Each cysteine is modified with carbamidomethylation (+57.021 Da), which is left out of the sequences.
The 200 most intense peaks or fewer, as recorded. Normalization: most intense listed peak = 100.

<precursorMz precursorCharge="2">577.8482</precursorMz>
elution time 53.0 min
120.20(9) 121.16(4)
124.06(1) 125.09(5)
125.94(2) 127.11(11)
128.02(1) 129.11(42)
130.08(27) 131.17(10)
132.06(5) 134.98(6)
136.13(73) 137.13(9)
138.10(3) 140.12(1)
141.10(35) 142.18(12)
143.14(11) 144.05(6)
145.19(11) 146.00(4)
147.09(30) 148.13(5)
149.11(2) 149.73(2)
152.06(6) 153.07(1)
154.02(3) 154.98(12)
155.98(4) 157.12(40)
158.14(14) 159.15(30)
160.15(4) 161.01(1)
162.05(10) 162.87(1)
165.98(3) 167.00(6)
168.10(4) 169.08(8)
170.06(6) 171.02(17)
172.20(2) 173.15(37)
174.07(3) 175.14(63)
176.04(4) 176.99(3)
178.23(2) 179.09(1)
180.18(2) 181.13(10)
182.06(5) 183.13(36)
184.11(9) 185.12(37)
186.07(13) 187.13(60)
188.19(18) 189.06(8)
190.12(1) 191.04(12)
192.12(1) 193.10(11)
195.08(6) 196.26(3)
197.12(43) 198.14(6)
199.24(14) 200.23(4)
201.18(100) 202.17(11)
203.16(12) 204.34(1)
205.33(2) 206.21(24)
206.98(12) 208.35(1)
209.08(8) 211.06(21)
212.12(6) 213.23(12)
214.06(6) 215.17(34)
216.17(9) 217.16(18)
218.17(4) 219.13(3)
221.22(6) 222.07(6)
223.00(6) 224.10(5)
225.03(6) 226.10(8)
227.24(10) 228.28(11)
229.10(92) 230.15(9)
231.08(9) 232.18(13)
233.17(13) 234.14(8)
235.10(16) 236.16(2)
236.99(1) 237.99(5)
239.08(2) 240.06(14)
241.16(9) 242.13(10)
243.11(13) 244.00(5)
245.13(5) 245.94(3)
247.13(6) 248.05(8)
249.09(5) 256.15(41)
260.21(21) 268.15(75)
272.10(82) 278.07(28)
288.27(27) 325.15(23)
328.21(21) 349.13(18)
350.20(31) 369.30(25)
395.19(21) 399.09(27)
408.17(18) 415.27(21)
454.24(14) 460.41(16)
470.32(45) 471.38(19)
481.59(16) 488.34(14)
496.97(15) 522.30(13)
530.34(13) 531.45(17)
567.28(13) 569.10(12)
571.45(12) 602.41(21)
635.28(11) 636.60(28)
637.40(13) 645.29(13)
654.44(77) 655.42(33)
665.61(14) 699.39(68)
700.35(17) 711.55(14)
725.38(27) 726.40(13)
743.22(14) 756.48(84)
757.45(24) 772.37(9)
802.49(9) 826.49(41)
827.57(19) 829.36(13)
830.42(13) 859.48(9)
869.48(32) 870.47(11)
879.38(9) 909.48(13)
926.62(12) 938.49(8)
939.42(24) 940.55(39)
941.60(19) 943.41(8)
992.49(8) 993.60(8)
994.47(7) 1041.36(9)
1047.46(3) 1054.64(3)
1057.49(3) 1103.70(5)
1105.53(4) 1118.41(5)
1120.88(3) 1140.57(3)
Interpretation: LTALGPAATLAR, 99%
Formula: C51H91N15O15 | Precursor error: -0.1 ppm | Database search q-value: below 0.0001 | Protein match: Exodeoxyribonuclease 7 large subunit (xseA, I7FRU4) | Protein positions: 352-363 | Measured neutral mass: 1153.682 Da
Identified fragments: 157.12 y1-H2O, 175.14 y1, 187.13 a2, 197.12 b2-H2O, 215.17 b2, 268.15 b3-H2O, 350.20 y7++, 460.41 y4, 531.45 y5, 569.10 precursor-H2O++, 602.41 y6, 699.39 y7, 700.35 y7 iso1, 756.48 y8, 757.45 y8 iso1, 869.48 y9, 870.47 y9 iso1, 909.48 b10, 940.55 y10, 941.60 y10 iso1

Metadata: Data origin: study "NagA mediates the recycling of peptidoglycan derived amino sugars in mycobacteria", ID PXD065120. Derived from Mycolicibacterium smegmatis. Experimental condition: material: whole cells; medium: Middlebrook 7H9; time: mid-exponential phase (OD600 0.8); genotype: wild type. Digested with trypsin. Note that the instrument was Orbitrap Fusion. MS2 resolution: low (0.5 m/z tolerance).